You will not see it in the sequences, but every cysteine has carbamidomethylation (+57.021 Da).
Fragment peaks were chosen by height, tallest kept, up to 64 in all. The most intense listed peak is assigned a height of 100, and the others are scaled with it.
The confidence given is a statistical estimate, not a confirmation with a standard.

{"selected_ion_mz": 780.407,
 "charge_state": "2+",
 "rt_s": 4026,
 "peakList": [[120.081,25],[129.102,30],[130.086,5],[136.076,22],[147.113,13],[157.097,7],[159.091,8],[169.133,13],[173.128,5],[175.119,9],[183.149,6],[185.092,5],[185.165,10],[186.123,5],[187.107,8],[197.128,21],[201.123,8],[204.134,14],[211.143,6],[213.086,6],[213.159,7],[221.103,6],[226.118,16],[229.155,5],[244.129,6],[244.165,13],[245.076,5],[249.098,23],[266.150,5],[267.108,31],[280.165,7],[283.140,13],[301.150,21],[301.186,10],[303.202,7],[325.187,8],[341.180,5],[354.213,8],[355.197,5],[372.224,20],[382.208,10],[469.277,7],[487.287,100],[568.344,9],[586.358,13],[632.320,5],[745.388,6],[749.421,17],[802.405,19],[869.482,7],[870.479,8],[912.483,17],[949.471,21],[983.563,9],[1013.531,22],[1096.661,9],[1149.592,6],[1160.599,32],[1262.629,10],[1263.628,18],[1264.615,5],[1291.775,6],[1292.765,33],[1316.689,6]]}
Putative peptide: GSVGVFTYYVPSVGK (prob. 99%)
Bonds covered: 11 of 14; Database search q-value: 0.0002; Measured neutral mass: 1558.799 Da
Matched peaks: 147.113 (y1), 204.134 (y2), 303.202 (y3), 487.287 (y5), 586.358 (y6), 749.421 (y7), 912.483 (y8), 1013.531 (y9), 1160.599 (y10), 1316.689 (y12), 244.129 (b3), 301.150 (b4), 129.102 (y1-H2O), 130.086 (y1-NH3), 186.123 (y2-H2O), 187.107 (y2-NH3), 372.224 (y4-H2O), 469.277 (y5-H2O), 568.344 (y6-H2O), 226.118 (b3-H2O), 283.140 (b4-H2O), 382.208 (b5-H2O), 157.097 (int. VG), 169.133 (int. VP-CO), 185.092 (int. PS), 197.128 (int. VP), 341.180 (int. PSVG), 120.081 (Imm-F), 136.076 (Imm-Y)

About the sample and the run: The proteins underwent trypsin digestion. The peptide ions were fragmented by HCD.